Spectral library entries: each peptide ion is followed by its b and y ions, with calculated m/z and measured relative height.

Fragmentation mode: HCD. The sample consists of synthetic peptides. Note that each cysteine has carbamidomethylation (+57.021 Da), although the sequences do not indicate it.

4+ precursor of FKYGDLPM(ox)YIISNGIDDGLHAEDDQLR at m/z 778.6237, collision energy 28
175.119 23 (y1)
276.171 28 (b2)
288.203 7 (y2)
411.213 21 (b7²⁺)
416.262 31 (y3)
484.731 24 (b8²⁺)
492.231 23 (y8²⁺)
531.289 23 (y4)
566.263 27 (b9²⁺)
577.283 37 (y10²⁺)
611.282 8 (b5)
622.805 8 (b10²⁺)
623.298 16 (y17³⁺)
634.797 16 (y11²⁺)
646.315 14 (y5)
692.310 38 (y12²⁺)
715.347 5 (y19³⁺)
722.863 8 (b12²⁺)
724.366 35 (b6)
748.852 14 (y13²⁺)
775.358 33 (y6)
777.363 49 (y14²⁺)
834.385 41 (y15²⁺)
846.395 58 (y7)
877.901 100 (y16²⁺)
934.443 64 (y17²⁺)
968.455 31 (b8)
983.454 58 (y8)
990.985 15 (y18²⁺)
1072.516 13 (y19²⁺)
1096.538 14 (y9)
1131.518 30 (b9)
1133.546 13 (b20²⁺)
1153.560 47 (y10)
1244.602 16 (b10)
1268.587 11 (y11)
1383.614 16 (y12)

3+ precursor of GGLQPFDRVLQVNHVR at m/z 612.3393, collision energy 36
175.119 13 (y1)
228.134 13 (b3)
274.187 1 (y2)
356.193 1 (b4)
411.246 1 (y3)
525.289 4 (y4)
560.839 9 (y9²⁺)
624.358 4 (y5)
691.886 5 (y11²⁺)
740.413 100 (y12²⁺)
752.416 2 (y6)
804.442 5 (y13²⁺)
865.500 3 (y7)
964.569 4 (y8)

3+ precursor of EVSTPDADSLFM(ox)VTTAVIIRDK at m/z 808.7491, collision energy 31
147.113 6 (y1)
229.118 19 (b2)
316.150 6 (b3)
418.241 5 (y3)
531.325 6 (y4)
631.860 3 (y11²⁺)
644.409 12 (y5)
705.395 6 (y12²⁺)
743.477 7 (y6)
805.453 7 (y14²⁺)
814.515 6 (y7)
862.966 9 (y15²⁺)
898.485 15 (y16²⁺)
915.562 11 (y8)
955.998 9 (y17²⁺)
1004.525 100 (y18²⁺)
1016.610 14 (y9)
1055.048 7 (y19²⁺)
1098.564 25 (y20²⁺)
1115.678 6 (y10)
1262.714 4 (y11)
1409.782 6 (y12)
1609.898 3 (y14)

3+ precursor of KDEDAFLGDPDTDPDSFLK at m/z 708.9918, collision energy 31
147.113 31 (y1)
204.136 4 (y3²⁺)
244.129 11 (b2)
260.197 12 (y2)
353.692 19 (y6²⁺)
373.172 8 (b3)
407.265 5 (y3)
411.206 4 (y7²⁺)
488.199 20 (b4)
494.297 27 (y4)
559.236 39 (b5)
567.769 79 (y10²⁺)
609.324 8 (y5)
706.377 100 (y6)
819.388 26 (b7)
821.404 27 (y7)
876.410 12 (b8)
922.452 47 (y8)
991.437 78 (b9)
1037.479 31 (y9)
1134.531 47 (y10)
1203.516 4 (b11)
1306.580 6 (y12)

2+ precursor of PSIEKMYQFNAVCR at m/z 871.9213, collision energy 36
175.119 100 (y1)
185.092 43 (b2)
298.176 16 (b3)
427.219 12 (b4)
619.298 16 (y5)
766.366 30 (y6)
894.425 30 (y7)
1057.488 61 (y8)
1188.529 55 (y9)
1316.624 31 (y10)

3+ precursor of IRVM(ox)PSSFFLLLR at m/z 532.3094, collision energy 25
175.119 9 (y1)
257.689 8 (y4²⁺)
258.652 17 (b4²⁺)
270.192 5 (b2)
288.203 26 (y2)
307.178 6 (b5²⁺)
331.223 17 (y5²⁺)
350.694 37 (b6²⁺)
369.261 5 (b3)
394.210 12 (b7²⁺)
401.287 71 (y3)
404.758 9 (y6²⁺)
467.744 15 (b8²⁺)
514.371 100 (y4)
516.296 68 (b4)
540.316 12 (y9²⁺)
541.279 20 (b9²⁺)
597.821 10 (b10²⁺)
654.363 1 (b11²⁺)
661.440 95 (y5)
700.381 12 (b6)
741.419 2 (y12²⁺)
787.413 37 (b7)
808.508 34 (y6)
895.540 63 (y7)
934.482 47 (b8)
982.572 3 (y8)
1079.625 4 (y9)
1081.550 20 (b9)
1194.634 4 (b10)

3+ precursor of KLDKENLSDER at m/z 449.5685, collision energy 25
175.119 9 (y1)
210.098 1 (y3²⁺)
242.186 3 (b2)
253.614 2 (y4²⁺)
304.162 100 (y2)
307.679 2 (b5²⁺)
310.156 3 (y5²⁺)
357.213 8 (b3)
364.701 3 (b6²⁺)
367.177 1 (y6²⁺)
419.188 16 (y3)
421.243 8 (b7²⁺)
431.699 1 (y7²⁺)
464.759 3 (b8²⁺)
485.308 2 (b4)
495.746 16 (y8²⁺)
506.221 68 (y4)
522.272 48 (b9²⁺)
553.260 43 (y9²⁺)
586.793 1 (b10²⁺)
609.802 81 (y10²⁺)
614.351 2 (b5)
619.305 13 (y5)
728.394 2 (b6)
733.348 7 (y6)
841.478 1 (b7)
862.390 6 (y7)
990.485 1 (y8)
1105.512 1 (y9)

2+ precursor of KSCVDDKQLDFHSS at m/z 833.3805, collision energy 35
106.050 2 (y1)
193.082 7 (y2)
216.134 19 (b2)
330.141 94 (y3)
376.165 18 (b3)
475.233 17 (b4)
477.209 40 (y4)
481.224 3 (b8²⁺)
537.766 3 (b9²⁺)
538.754 2 (y9²⁺)
590.260 34 (b5)
592.236 21 (y5)
595.280 5 (b10²⁺)
596.267 6 (y10²⁺)
645.802 3 (y11²⁺)
705.287 49 (b6)
725.817 7 (y12²⁺)
737.343 43 (b12²⁺)
780.859 19 (b13²⁺)
833.379 100 (y7)
833.382 100 (b7)
961.474 24 (y8)
1074.525 10 (b9)
1076.501 12 (y9)
1189.552 21 (b10)
1191.528 13 (y10)
1290.596 5 (y11)
1336.620 11 (b11)
1450.627 2 (y12)
1537.659 3 (y13)

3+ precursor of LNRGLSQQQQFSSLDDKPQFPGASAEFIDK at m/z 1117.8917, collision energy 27
147.113 22 (y1)
262.140 50 (y2)
375.224 25 (y3)
384.235 9 (b3)
522.292 32 (y4)
554.341 21 (b5)
641.373 8 (b6)
651.335 10 (y5)
703.851 31 (y13²⁺)
767.899 66 (y14²⁺)
769.432 15 (b7)
809.404 9 (y7)
825.412 61 (y15²⁺)
851.929 11 (b15²⁺)
882.926 12 (y16²⁺)
897.490 23 (b8)
909.442 16 (b16²⁺)
937.463 11 (y9)
973.490 42 (b17²⁺)
1025.549 19 (b9)
1034.515 95 (y10)
1086.046 43 (b19²⁺)
1153.607 28 (b10)
1159.580 52 (b20²⁺)
1181.584 28 (y11)
1300.676 16 (b11)
1387.708 17 (b12)
1406.695 100 (y13)
1415.691 17 (b26²⁺)
1489.226 23 (b27²⁺)
1545.768 18 (b28²⁺)
1587.824 11 (b14)
1603.281 19 (b29²⁺)
1702.851 18 (b15)
1817.878 14 (b16)